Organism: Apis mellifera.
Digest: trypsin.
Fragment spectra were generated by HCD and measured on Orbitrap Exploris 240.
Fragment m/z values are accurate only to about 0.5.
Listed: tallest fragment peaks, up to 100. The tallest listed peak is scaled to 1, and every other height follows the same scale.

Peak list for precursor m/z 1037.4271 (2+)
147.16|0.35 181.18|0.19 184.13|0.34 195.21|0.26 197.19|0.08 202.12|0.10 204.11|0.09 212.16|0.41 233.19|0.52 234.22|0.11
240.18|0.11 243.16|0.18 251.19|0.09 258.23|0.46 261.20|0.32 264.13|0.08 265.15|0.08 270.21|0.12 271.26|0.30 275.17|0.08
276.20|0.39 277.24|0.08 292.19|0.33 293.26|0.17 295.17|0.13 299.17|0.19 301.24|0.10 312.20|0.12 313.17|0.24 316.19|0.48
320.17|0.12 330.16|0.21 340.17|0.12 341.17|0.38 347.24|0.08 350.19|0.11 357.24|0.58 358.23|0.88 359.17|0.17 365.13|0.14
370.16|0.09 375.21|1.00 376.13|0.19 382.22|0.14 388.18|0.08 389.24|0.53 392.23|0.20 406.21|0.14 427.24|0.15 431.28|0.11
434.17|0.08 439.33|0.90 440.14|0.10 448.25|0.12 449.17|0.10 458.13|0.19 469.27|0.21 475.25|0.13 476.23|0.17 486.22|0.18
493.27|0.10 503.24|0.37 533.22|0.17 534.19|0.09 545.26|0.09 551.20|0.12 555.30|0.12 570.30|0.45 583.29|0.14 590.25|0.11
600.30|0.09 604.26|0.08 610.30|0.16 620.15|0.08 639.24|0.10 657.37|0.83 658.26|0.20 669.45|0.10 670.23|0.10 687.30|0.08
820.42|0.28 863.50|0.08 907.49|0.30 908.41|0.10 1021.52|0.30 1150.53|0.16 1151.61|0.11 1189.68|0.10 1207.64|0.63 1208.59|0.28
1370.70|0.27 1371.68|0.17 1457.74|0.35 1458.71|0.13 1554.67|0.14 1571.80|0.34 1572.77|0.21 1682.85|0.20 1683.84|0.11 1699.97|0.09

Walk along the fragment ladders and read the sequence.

The precursor appears at m/z 1037.4271 with charge 2+; its neutral mass is 2072.840 Da.

y ions: C-terminus first, starting mass water plus a proton (19.018):
y1 147.16: +128.14 = K/Q
y2 276.20: +129.04 = E
y3 439.33: +163.13 = Y
y4 570.30: +130.97 = M
y5 657.37: +87.07 = S
y6 820.42: +163.05 = Y
y7 907.49: +87.07 = S
y8 1021.52: +114.03 = N
y9 1150.53: +129.01 = E
y10 1207.64: +57.11 = G
y11 1370.70: +163.06 = Y
y12 1457.74: +87.04 = S
y13 1571.80: +114.06 = N
Remainder from the last y ion to MH+: 502.05 = residues left unassigned

b series, N-terminal residue first, counted from a proton (1.007):
b2 212.16: +211.15 = maybe N + P; order not shown
b3 375.21: +163.05 = Y
b4 503.24: +128.03 = K/Q

Putting the steps together: [211.15 Da]Y(K/Q)NSYGENSYSMYE(K/Q). This is not a full sequence.

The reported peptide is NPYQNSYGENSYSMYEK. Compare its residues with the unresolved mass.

NP weighs 211.096, for the gap of 211.15.
Peptide mass: 2072.842 Da (calculated).

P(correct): 99%
Fragment assignments: 147.16: y1+, 276.20: y2+, 439.33: y3+, 570.30: y4+, 657.37: y5+, 820.42: y6+, 907.49: y7+, 1021.52: y8+, 1150.53: y9+, 1207.64: y10+, 1370.70: y11+, 1457.74: y12+, 1571.80: y13+, 212.16: b2+, 375.21: b3+, 503.24: b4+, 258.23: y2-H2O+, 1554.67: y13-NH3+, 195.21: b2-NH3+, 357.24: b3-H2O+, 358.23: b3-NH3+, 486.22: b4-NH3+, 600.30: b5-NH3+, 687.30: b6-NH3+, 184.13: a2+, 347.24: a3+, 475.25: a4+, 359.17: b3-NH3+ isotope, 376.13: b3+ isotope, 440.14: y3+ isotope, 658.26: y5+ isotope, 908.41: y7+ isotope, 1151.61: y9+ isotope, 1208.59: y10+ isotope, 1371.68: y11+ isotope, 1458.71: y12+ isotope, 1572.77: y13+ isotope